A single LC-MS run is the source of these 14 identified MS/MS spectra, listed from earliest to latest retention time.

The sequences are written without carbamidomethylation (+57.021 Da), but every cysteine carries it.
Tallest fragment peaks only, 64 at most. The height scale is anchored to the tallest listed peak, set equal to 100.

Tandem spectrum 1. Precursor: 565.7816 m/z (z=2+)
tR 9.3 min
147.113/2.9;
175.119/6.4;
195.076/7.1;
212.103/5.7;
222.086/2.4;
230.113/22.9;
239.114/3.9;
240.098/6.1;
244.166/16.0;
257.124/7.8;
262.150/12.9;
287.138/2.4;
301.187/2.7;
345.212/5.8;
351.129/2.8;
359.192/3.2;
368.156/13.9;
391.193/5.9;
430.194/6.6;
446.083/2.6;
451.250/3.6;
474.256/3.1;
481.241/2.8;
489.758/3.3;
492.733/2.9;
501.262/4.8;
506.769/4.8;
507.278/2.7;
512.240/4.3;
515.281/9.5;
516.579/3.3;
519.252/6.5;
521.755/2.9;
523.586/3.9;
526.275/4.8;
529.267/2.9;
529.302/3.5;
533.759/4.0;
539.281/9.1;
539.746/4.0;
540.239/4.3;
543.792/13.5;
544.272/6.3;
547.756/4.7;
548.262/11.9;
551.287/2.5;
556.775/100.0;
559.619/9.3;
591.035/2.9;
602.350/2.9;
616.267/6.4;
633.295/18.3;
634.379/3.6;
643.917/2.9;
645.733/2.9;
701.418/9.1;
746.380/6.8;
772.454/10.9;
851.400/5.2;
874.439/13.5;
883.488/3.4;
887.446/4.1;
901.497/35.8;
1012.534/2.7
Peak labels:
mz,ion
175.119,y1
239.114,b2-H2O
240.098,b2-NH3
257.124,b2
262.150,y2
368.156,b3-NH3
391.193,y3
481.241,b4-NH3
519.252,y4
556.775,prec-H2O++
616.267,y5-NH3
633.295,y5
746.380,y6
851.400,b7-H2O
874.439,y7
Call: QQQLNQESR
Match probability: 99%
Precursor mass error: +0.9 ppm
Cleavages seen: 7 of 8
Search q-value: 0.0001
Measured neutral mass: 1129.549 Da
Probably co-isolated: TQEAVKETPK (2+, m/z 565.81): y1 147.113, b2 230.113, y2 244.166, y3 345.212, b4 430.194, y4 474.256, y5 602.350, y6 701.418, y7 772.454, b8 887.446, y8 901.497

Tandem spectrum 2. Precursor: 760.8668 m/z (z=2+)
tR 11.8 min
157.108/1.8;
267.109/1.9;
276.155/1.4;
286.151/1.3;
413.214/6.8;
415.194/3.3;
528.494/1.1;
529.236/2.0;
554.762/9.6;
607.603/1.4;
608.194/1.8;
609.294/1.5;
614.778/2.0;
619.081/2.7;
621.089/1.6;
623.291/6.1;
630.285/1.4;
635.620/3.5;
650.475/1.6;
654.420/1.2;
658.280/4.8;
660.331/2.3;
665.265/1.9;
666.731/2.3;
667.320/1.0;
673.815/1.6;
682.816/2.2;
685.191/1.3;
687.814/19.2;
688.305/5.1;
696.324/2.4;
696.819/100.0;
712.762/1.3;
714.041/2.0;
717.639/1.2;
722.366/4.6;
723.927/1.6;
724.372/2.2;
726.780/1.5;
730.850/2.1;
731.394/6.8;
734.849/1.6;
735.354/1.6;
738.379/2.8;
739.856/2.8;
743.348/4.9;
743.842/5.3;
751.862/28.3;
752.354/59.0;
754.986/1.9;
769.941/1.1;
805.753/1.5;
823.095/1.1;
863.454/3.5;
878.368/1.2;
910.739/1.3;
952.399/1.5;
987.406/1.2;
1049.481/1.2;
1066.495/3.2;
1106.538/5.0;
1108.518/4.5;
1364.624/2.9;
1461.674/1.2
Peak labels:
mz,ion
267.109,internal HE
276.155,y2
286.151,b2
413.214,y3
415.194,b3
529.236,b4
554.762,b8++
609.294,y9-H2O++
614.778,b9-NH3++
623.291,b9++
630.285,a5
658.280,b5
673.815,y10-H2O++
682.816,y10++
687.814,b10++
751.862,prec-H2O++
752.354,prec-NH3++
863.454,y6
1106.538,y8
1108.518,b8
1364.624,y10
Call: REENEFFRHEK
Match probability: 99%
Precursor mass error: +1.5 ppm
Cleavages seen: 8 of 10
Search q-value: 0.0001
Measured neutral mass: 1519.719 Da

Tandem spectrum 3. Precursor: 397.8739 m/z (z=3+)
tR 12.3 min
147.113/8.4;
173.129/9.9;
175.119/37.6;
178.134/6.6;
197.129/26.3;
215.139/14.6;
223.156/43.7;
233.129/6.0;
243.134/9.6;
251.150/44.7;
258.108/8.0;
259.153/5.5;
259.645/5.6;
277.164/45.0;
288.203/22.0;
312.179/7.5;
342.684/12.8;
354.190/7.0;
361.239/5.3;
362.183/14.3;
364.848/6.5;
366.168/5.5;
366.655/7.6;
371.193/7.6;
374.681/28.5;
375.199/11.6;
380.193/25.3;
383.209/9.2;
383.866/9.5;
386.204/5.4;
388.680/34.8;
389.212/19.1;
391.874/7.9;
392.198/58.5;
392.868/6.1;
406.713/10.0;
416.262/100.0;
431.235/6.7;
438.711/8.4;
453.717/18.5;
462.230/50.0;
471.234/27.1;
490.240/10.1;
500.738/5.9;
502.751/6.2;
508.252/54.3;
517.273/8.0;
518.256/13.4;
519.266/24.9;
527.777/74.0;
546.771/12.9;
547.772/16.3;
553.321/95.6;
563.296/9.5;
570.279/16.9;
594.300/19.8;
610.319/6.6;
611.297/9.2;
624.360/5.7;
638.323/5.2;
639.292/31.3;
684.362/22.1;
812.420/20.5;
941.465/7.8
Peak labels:
mz,ion
175.119,y1
215.139,internal LE-CO
223.156,a2
243.134,internal LE
251.150,b2
258.108,internal EQ
277.164,y4++
288.203,y2
342.684,y5++
362.183,b3-H2O
371.193,internal LEQ
380.193,b3
388.680,b6++
391.874,prec-H2O+++
392.198,prec-NH3+++
406.713,y6++
416.262,y3
462.230,y7-H2O++
471.234,y7++
490.240,b4-H2O
500.738,b8-NH3++
508.252,b4
519.266,y8-NH3++
527.777,y8++
553.321,y4
611.297,a5
639.292,b5
684.362,y5
812.420,y6
941.465,y7
Call: HLEQMHQLR
Match probability: 99%
Precursor mass error: +1.7 ppm
Cleavages seen: 8 of 8
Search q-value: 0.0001
Measured neutral mass: 1190.600 Da

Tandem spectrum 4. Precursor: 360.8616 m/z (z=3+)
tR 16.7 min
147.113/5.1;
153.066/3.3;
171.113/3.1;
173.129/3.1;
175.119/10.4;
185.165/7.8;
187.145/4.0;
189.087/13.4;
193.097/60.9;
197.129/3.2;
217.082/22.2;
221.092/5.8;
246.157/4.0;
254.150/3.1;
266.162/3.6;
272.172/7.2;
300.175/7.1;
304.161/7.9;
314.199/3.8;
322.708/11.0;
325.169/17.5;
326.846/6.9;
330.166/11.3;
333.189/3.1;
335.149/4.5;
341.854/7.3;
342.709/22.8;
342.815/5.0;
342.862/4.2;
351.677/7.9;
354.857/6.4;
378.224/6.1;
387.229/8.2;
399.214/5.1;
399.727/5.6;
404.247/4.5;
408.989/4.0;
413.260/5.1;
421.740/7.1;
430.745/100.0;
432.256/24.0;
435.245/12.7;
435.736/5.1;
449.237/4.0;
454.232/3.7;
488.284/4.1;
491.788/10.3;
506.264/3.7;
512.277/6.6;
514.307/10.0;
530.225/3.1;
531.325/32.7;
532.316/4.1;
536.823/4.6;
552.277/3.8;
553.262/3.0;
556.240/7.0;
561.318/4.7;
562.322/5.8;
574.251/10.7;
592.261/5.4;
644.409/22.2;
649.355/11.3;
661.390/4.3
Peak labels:
mz,ion
175.119,y1
189.087,internal SE-CO
193.097,a2
217.082,internal SE
221.092,b2
304.161,y2
322.708,y5++
330.166,internal SEI
341.854,y8+++
354.857,prec-H2O+++
378.224,y6-H2O++
387.229,y6++
421.740,y7-H2O++
430.745,y7++
432.256,y3
512.277,y8++
531.325,y4
644.409,y5
Call: GYSEIVKER
Match probability: 99%
Precursor mass error: +1.7 ppm
Cleavages seen: 8 of 8
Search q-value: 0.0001
Measured neutral mass: 1079.563 Da

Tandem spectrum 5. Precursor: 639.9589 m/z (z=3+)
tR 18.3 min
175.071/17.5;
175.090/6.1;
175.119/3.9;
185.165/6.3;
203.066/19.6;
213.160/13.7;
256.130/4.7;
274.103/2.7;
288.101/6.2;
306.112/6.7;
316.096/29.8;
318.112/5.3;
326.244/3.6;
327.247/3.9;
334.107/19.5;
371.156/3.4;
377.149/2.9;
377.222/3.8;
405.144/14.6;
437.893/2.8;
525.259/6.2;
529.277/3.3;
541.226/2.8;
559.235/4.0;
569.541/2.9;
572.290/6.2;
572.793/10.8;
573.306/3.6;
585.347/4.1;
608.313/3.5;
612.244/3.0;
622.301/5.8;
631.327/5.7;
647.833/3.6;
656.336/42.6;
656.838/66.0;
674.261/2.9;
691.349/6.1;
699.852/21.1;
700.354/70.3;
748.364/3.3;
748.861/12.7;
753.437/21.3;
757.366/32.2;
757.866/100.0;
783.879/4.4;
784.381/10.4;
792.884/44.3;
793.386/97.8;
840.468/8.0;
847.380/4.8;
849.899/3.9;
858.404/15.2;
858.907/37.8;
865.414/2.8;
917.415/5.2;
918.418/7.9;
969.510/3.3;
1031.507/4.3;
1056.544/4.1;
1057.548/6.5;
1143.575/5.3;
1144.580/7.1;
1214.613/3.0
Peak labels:
mz,ion
175.071,a2
175.119,y1
203.066,b2
256.130,internal SPA
274.103,internal ADS
306.112,a3
316.096,b3-H2O
318.112,internal MAD
334.107,b3
371.156,internal ADSP
377.149,a4
377.222,y7++
405.144,b4
559.235,internal PASSES
572.290,y11++
585.347,y5
656.336,y13++
656.838,y13++ 13C
699.852,y14++
748.364,y15-H2O++
753.437,y7
757.366,y15++
783.879,y16-H2O++
792.884,y16++
840.468,y8
849.899,y17-NH3++
858.404,y17++
969.510,y9
1056.544,y10
1143.575,y11
1144.580,y11 13C
1214.613,y12
Call: DSMADSPASSESPAGPQKR
Match probability: 99%
Precursor mass error: +0.8 ppm
Cleavages seen: 13 of 18
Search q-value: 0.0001
Measured neutral mass: 1916.855 Da

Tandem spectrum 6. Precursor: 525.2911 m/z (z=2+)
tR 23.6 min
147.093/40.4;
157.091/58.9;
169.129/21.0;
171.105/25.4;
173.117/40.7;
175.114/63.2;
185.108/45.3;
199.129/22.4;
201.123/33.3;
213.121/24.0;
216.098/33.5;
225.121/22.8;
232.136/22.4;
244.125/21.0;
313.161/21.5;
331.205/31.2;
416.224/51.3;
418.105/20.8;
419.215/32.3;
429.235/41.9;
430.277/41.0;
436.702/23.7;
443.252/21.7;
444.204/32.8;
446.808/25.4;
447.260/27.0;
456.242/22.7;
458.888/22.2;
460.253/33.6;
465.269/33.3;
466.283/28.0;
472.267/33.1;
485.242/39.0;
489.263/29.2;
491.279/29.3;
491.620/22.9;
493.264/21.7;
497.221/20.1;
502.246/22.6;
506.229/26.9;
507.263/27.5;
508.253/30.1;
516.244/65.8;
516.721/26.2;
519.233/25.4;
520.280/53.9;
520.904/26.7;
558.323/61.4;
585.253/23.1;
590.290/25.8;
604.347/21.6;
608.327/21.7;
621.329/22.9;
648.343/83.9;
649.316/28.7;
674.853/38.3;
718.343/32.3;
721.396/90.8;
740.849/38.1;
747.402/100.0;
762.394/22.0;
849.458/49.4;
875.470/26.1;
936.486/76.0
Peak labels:
mz,ion
201.123,b2
331.205,y3
430.277,y4
721.396,y6
849.458,y7
875.470,b8
936.486,y8
Call: ISQYQVVGR
Match probability: 99%
Precursor mass error: +1.1 ppm
Cleavages seen: 6 of 8
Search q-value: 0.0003
Measured neutral mass: 1048.568 Da

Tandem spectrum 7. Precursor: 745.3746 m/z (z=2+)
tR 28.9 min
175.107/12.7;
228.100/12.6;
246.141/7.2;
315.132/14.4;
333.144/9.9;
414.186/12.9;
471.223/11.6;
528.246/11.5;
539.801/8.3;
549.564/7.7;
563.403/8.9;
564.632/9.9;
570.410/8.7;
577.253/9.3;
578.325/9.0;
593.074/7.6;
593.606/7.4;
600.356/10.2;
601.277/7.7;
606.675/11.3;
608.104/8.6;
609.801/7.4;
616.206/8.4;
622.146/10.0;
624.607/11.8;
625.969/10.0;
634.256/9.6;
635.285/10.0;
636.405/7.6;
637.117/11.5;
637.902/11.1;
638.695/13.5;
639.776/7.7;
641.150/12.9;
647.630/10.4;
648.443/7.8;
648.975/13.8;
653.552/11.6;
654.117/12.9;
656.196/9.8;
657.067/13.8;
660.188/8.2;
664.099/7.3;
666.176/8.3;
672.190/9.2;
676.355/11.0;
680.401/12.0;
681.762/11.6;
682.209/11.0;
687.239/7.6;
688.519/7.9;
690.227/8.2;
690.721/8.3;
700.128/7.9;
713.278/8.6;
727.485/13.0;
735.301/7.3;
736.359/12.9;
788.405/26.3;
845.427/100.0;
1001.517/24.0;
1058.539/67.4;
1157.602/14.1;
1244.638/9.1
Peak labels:
mz,ion
228.100,b3-H2O
315.132,b4-H2O
333.144,b4
471.223,b6-H2O
528.246,b7-H2O
788.405,y8
845.427,y9
1001.517,y11
1058.539,y12
1157.602,y13
1244.638,y14
Call: SSASVGGVGPGGPAAYR
Match probability: 90%
Precursor mass error: +1.7 ppm
Cleavages seen: 6 of 16
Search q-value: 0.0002
Measured neutral mass: 1488.735 Da

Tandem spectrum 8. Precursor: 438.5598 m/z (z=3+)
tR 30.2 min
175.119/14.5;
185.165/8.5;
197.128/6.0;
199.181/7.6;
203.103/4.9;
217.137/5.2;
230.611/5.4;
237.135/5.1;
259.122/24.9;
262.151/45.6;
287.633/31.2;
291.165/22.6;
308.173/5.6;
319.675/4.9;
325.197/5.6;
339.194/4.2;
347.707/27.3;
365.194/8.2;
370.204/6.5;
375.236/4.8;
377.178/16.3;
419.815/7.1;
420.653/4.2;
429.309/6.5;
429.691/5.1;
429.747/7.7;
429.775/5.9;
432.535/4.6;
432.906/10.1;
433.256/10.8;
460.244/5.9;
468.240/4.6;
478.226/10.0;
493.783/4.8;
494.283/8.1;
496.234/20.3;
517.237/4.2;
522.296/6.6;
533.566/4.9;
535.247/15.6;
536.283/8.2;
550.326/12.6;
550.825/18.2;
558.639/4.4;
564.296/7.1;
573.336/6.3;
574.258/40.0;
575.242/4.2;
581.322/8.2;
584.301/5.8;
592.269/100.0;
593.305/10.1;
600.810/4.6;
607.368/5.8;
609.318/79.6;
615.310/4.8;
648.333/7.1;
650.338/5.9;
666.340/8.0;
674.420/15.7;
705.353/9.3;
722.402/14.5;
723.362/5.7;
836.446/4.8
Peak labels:
mz,ion
175.119,y1
230.611,y4-H2O++
237.135,internal VH
259.122,y5-H2O++
262.151,y2
287.633,y6-H2O++
308.173,internal AVH
365.194,b4
377.178,y3
460.244,b10-H2O++
468.240,a5
478.226,y4
496.234,b5
517.237,y5-H2O
535.247,y5
574.258,y6-H2O
575.242,y6-NH3
581.322,a6
584.301,y11-H2O++
592.269,y6
593.305,y11++
609.318,b6
705.353,y7
722.402,b7
836.446,b9
Call: GAVHMLLGGTDSR
Match probability: 99%
Precursor mass error: +1.4 ppm
Cleavages seen: 10 of 12
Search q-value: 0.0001
Measured neutral mass: 1312.658 Da

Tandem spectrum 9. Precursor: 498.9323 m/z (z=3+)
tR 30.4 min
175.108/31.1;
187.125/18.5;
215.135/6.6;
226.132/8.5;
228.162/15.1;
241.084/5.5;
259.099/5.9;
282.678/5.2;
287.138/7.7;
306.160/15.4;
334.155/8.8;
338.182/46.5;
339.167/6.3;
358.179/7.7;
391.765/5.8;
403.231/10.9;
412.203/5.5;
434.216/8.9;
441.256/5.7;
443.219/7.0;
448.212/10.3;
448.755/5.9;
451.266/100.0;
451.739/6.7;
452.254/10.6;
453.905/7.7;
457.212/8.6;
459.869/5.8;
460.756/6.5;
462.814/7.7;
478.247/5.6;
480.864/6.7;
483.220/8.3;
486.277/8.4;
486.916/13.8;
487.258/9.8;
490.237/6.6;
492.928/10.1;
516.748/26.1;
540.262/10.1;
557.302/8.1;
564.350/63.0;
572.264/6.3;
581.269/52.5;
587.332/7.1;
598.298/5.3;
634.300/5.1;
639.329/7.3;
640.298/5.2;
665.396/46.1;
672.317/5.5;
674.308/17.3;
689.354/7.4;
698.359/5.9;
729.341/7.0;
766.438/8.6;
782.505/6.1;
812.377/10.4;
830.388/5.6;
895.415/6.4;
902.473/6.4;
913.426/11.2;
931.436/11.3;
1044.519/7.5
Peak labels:
mz,ion
282.678,y4++
338.182,y2
403.231,y7-H2O++
451.266,y3
457.212,b9-H2O++
492.928,prec-H2O+++
540.262,b5-NH3
564.350,y4
665.396,y5
672.317,b6
689.354,y12-H2O++
698.359,y12++
729.341,b7
766.438,y6
812.377,b8-H2O
830.388,b8
913.426,b9-H2O
931.436,b9
1044.519,b10
Call: VKEEADGTTLLYR
Match probability: 99%
Precursor mass error: +1.7 ppm
Cleavages seen: 7 of 12
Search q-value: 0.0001
Measured neutral mass: 1493.775 Da

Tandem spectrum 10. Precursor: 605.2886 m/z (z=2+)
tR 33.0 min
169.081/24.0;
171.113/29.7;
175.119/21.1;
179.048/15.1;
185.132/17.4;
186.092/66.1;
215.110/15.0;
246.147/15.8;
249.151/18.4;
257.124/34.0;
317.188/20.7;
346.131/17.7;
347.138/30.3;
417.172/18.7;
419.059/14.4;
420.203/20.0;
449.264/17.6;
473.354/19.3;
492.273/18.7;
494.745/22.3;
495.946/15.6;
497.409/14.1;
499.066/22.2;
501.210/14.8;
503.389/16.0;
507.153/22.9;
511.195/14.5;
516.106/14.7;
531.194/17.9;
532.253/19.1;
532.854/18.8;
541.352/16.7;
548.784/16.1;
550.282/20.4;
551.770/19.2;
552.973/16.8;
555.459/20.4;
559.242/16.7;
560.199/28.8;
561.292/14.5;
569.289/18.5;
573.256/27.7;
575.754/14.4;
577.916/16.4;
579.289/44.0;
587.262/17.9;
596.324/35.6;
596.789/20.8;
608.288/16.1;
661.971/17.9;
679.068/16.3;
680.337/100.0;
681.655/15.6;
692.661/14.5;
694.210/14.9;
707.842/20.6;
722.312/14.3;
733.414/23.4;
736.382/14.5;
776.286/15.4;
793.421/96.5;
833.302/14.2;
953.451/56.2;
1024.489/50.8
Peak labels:
mz,ion
175.119,y1
257.124,b3
579.289,y5
680.337,y6
793.421,y7
953.451,y8
1024.489,y9
Call: ANACLTFDAAR
Match probability: 99%
Precursor mass error: +1.5 ppm
Cleavages seen: 6 of 10
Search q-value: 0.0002
Measured neutral mass: 1208.563 Da

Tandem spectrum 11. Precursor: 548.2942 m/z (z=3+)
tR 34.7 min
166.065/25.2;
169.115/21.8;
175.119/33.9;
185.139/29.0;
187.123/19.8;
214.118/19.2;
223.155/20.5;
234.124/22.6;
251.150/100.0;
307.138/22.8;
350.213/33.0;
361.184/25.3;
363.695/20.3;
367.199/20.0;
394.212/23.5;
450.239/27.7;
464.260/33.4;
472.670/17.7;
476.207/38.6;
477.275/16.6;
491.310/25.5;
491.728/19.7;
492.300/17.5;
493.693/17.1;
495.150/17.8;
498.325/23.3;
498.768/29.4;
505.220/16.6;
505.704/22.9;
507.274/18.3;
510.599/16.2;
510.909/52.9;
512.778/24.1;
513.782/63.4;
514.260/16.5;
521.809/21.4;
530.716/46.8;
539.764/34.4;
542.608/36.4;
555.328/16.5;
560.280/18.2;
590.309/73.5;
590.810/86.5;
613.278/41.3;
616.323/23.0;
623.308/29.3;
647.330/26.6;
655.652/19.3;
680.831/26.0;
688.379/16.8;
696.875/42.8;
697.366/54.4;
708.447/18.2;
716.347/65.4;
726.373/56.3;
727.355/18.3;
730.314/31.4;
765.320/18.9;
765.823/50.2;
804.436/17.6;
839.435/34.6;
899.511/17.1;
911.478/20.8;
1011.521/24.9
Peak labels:
mz,ion
175.119,y1
223.155,a2
251.150,b2
307.138,y5++
361.184,y3
367.199,b7++
394.212,b8-NH3++
464.260,b4
476.207,y4
510.599,y14+++
590.309,y11++
590.810,y11++ 13C
647.330,y12++
726.373,b14-NH3++
804.436,b8
839.435,y7
899.511,b9-H2O
1011.521,y9
Call: LHVNPATALLHDGER
Match probability: 99%
Precursor mass error: +1.3 ppm
Cleavages seen: 11 of 14
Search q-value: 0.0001
Measured neutral mass: 1641.861 Da

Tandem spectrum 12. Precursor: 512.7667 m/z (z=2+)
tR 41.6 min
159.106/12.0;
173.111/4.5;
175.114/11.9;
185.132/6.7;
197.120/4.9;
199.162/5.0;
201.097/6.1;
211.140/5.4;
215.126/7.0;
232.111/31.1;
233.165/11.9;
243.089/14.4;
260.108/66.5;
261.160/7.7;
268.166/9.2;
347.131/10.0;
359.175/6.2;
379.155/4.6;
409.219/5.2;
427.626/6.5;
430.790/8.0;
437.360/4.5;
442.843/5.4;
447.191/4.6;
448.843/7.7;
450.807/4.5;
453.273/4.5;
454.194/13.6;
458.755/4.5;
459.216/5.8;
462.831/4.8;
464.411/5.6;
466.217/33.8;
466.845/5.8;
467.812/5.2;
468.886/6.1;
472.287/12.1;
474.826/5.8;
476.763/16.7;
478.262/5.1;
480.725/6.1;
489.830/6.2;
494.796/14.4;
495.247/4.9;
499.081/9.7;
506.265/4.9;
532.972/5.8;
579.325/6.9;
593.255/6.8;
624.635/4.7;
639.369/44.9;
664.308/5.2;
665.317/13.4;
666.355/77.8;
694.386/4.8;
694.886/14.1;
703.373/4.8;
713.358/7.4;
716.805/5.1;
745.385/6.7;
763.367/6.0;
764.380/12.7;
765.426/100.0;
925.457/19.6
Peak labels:
mz,ion
232.111,a2
260.108,b2
359.175,b3
409.219,y3
579.325,y5
666.355,y6
765.426,y7
925.457,y8
Call: VCVSLGFSR
Match probability: 99%
Precursor mass error: +1.7 ppm
Cleavages seen: 5 of 8
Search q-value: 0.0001
Measured neutral mass: 1023.519 Da

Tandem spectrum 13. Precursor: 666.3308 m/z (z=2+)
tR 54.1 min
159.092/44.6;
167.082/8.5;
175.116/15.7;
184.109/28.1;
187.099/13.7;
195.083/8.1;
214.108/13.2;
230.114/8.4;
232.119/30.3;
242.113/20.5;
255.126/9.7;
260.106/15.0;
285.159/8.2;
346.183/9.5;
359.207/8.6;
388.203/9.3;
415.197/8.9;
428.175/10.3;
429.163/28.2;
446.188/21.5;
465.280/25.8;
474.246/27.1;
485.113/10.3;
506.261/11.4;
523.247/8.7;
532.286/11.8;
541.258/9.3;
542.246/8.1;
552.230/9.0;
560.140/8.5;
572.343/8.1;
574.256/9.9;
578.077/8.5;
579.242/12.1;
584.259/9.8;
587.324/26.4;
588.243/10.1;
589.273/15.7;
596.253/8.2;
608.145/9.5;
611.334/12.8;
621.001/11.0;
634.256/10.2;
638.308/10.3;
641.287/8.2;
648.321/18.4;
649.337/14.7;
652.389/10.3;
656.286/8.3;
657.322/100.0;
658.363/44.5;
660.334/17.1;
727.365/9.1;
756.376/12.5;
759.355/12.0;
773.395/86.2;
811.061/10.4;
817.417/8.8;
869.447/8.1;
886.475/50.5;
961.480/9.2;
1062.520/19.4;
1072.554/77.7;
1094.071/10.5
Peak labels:
mz,ion
159.092,Imm-W
175.116,y1
260.106,b2
346.183,y3
415.197,internal WLD
428.175,b3-H2O
429.163,b3-NH3
446.188,b3
474.246,y4
541.258,b4-H2O
542.246,b4-NH3
587.324,y5
656.286,b5-H2O
657.322,prec-H2O++
658.363,y6
756.376,y7-NH3
773.395,y7
869.447,y8-NH3
886.475,y8
1072.554,y9
Call: QMWLDAIQNGR
Match probability: 99%
Precursor mass error: +1.4 ppm
Cleavages seen: 8 of 10
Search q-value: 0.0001
Measured neutral mass: 1330.647 Da

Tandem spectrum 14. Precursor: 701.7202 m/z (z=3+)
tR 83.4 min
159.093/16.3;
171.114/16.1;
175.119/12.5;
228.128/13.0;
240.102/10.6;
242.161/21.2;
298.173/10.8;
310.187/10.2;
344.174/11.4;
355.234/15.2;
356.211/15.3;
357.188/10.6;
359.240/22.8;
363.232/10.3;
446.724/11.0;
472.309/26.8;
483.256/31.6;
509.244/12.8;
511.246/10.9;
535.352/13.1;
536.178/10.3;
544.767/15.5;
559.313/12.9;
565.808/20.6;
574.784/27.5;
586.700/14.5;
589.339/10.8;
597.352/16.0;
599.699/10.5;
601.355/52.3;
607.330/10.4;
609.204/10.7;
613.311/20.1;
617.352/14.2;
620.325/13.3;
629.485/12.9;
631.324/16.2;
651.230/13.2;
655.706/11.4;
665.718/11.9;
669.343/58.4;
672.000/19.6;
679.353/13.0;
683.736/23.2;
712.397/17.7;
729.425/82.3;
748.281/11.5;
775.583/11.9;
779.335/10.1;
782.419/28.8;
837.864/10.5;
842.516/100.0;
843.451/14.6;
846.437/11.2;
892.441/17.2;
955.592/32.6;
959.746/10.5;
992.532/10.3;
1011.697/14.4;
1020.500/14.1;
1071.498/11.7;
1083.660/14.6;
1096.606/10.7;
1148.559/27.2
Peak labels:
mz,ion
175.119,y1
355.234,internal QLL
356.211,y6-H2O++
359.240,y3
446.724,b8++
574.784,b10++
597.352,y10-H2O++
631.324,b11++
679.353,b12-NH3++
712.397,y6-NH3
729.425,y6
842.516,y7
843.451,y14-H2O++
892.441,b8
955.592,y8
1020.500,b9
1083.660,y9
1148.559,b10
Call: LKASESFEQQLLQEILAR
Match probability: 90%
Precursor mass error: +0.8 ppm
Cleavages seen: 7 of 17
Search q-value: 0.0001
Measured neutral mass: 2102.139 Da

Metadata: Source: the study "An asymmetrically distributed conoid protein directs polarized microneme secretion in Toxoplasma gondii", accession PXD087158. The sample derives from Toxoplasma gondii ME49. Sample conditions: extract: streptavidin enrichment of biotinylated proteins, in-gel tryptic digest. The sample was digested using trypsin.